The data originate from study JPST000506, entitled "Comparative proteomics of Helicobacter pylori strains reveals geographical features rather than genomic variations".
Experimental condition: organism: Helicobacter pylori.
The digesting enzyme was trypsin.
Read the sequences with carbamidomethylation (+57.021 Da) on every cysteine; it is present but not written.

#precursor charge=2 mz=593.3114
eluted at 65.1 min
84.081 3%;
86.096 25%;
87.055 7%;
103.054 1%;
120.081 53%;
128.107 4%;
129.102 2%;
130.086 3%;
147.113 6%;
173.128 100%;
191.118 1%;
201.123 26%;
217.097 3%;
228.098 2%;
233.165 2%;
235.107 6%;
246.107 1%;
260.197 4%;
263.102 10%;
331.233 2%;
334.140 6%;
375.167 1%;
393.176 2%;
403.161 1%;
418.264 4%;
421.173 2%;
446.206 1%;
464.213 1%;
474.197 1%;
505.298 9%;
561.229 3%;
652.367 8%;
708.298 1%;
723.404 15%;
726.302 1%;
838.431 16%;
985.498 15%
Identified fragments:
147.113	y1
260.197	y2
331.233	y3
418.264	y4
505.298	y5
652.367	y6
723.404	y7
838.431	y8
985.498	y9
201.123	b2
129.102	y1-H2O
130.086	y1-NH3
173.128	a2
217.097	int. FS-H2O
228.098	int. SSA-H2O
235.107	int. FS
246.107	int. SSA
263.102	int. FD
334.140	int. FDA
393.176	int. AFSS
421.173	int. DAFS
84.081	immonium K-NH3
86.096	immonium L/I
120.081	immonium F
Candidate peptides:
#1 SLFDAFSSAIK: 0.99
Mods: none
Chemical formula: C55H84N12O17
Theoretical neutral mass: 1184.6077 Da
Mass error: +0.4 ppm
Explained intensity: 93%
Bond coverage: 9 of 10
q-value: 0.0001
Precursor neutral mass: 1184.608 Da
Stretches of unproven order: S1-L2